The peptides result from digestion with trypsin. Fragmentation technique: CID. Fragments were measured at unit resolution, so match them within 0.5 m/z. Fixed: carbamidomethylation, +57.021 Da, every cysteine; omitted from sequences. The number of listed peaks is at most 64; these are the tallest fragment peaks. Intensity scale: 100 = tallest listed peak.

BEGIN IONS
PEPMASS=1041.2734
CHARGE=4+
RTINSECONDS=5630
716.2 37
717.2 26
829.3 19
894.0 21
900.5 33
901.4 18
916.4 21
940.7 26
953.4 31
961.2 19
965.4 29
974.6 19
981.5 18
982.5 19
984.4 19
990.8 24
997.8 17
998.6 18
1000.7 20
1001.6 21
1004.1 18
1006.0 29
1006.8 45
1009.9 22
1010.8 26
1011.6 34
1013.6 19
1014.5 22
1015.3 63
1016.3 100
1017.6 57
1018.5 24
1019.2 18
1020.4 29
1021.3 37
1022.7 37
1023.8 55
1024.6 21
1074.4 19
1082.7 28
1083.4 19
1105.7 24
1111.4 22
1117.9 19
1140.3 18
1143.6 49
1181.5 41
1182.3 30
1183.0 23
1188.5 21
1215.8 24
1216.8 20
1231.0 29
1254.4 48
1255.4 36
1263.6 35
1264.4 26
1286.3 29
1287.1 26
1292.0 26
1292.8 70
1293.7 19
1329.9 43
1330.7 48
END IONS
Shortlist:
#1 LPKPWDPDDAETVVELAQDLEPLKGTEEESLDEALLR as its M+1 isotope: 65%
#2 LPKPWDPDDAETVVELAQ[+0.9840]DLEPLKGTEEESLDEALLR: 15%
The 1 Da shift has two readings: isotope or deamidation.
Precursor neutral mass: 4161.064 Da (M+1 peak)
Identified fragments under the best match: 1254.4 b34+++; 1329.9 b36+++; 1181.5 b21++; 716.2 y6; 916.4 y8; 829.3 y7